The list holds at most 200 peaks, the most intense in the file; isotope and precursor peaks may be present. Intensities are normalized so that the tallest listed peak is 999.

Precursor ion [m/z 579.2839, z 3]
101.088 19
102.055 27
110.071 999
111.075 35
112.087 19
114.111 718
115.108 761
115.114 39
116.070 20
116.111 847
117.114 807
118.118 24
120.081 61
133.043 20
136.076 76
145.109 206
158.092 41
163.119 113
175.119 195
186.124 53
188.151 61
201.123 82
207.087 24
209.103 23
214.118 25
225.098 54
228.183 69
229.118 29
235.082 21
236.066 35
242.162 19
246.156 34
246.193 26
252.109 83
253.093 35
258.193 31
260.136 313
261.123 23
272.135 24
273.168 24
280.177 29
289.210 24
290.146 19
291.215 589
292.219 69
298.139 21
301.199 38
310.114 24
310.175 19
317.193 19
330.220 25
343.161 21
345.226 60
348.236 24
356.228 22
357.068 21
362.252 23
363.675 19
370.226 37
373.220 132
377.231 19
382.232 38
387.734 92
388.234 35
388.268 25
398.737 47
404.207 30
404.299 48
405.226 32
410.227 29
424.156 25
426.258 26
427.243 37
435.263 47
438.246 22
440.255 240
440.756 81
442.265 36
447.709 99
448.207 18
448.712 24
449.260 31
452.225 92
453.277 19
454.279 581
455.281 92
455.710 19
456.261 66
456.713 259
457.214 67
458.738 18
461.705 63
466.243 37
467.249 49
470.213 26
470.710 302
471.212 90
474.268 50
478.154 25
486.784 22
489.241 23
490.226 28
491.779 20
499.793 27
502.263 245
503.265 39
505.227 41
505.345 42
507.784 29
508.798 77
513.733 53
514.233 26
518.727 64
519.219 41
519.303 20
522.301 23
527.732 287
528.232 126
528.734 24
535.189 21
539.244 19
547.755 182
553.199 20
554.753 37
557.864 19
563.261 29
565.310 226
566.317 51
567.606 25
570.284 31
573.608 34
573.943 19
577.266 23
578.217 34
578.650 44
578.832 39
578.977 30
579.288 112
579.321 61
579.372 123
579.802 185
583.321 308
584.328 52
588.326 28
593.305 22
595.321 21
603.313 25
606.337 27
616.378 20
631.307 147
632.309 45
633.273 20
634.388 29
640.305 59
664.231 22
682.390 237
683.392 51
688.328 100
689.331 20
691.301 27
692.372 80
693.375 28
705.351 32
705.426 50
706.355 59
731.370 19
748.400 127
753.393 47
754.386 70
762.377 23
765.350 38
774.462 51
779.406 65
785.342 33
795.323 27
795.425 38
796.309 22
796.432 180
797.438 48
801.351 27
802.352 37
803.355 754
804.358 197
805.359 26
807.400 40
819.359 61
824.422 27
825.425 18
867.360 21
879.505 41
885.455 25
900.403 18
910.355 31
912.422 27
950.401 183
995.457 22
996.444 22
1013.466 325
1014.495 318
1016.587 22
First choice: [iTRAQ4plex]-DIEEGDHNVEYK[iTRAQ4plex], very high
PTMs: an iTRAQ 4-plex tag on the N-terminus and an iTRAQ 4-plex tag on K12
Monoisotopic mass: 1734.8304 Da
Explained intensity: 63%
Bond coverage: 11 of 11
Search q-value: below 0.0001
Protein's organism: Mus musculus
Residues the ladder does not order: none
Fragment ions: imm E at 102.055 | imm H at 110.071 | imm H 13C at 111.075 | reporter at 114.111 | reporter at 115.108 | reporter at 115.114 | reporter at 116.111 | reporter at 117.114 | reporter 13C at 118.118 | imm Y at 136.076 | tag ion at 145.109 | int(NV-CO) at 186.124 | int(VE-CO) at 201.123 | int(NV) at 214.118 | int(DH-CO) at 225.098 | int(VE) at 229.118 | int(HN) at 252.109 | int(DH) at 253.093 | b(1) at 260.136 | y(1) at 291.215 | y(1) 13C at 292.219 | int(GDH) at 310.114 | int(NVE) at 343.161 | a(2) at 345.226 | b(2) at 373.220 | int(GDHN) at 424.156 | y(2) at 454.279 | y(2) 13C at 455.281 | y(6)-NH3++ at 458.738 | b(7)-H2O++ at 461.705 | y(6)++ at 467.249 | b(7)++ at 470.710 | b(7)++ 13C at 471.212 | a(3) at 474.268 | b(3) at 502.263 | b(3) 13C at 503.265 | b(8)-H2O++ at 518.727 | b(8)-NH3++ at 519.219 | b(8)++ at 527.732 | b(8)++ 13C at 528.232 | b(8)++ 13C2 at 528.734 | y(3)-H2O at 565.310 | y(3)-H2O 13C at 566.317 | precursor-NH3+++ at 573.608 | precursor-NH3+++ 13C at 573.943 | b(9)++ at 577.266 | precursor+++ at 579.288 | y(3) at 583.321 | y(3) 13C at 584.328 | a(4) at 603.313 | b(4) at 631.307 | b(4) 13C at 632.309 | b(10)-NH3++ at 633.273 | y(4) at 682.390 | y(4) 13C at 683.392 | b(5) at 688.328 | b(5) 13C at 689.331 | y(5)-NH3 at 779.406 | b(6)-H2O at 785.342 | y(5) at 796.432 | y(5) 13C at 797.438 | b(6) at 803.355 | b(6) 13C at 804.358 | b(6) 13C2 at 805.359

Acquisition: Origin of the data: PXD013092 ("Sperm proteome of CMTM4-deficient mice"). The analysed material came from Mus musculus. The sample: material: sperm; itraq mix: Cmtm4 knockout and wild type. enzyme=trypsin. Recorded on Q Exactive.